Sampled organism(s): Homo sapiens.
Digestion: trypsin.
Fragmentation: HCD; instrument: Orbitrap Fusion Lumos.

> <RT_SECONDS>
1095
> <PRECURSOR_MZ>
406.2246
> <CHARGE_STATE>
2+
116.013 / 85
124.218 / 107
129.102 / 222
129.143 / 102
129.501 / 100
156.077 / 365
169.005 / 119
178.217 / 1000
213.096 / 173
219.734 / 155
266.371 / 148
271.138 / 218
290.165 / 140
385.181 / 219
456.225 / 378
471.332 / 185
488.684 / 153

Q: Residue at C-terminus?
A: Histidine, symbol H.

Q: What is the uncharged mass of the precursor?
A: By the relation M = (m/z − 1.00728) × 2, M is 810.435 Da.

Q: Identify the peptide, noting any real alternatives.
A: LK[+114.0429]ATAGH
Match confidence: almost certain
Alternative assignments: none close

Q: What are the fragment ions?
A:
y5 456.225
y1 156.077
y4 385.181
y2 213.096

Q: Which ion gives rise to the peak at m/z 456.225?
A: m/z 456.225 is due to y5, that is, the last 5 residues (ATAGH), charge 1+.

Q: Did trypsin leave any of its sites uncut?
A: None present.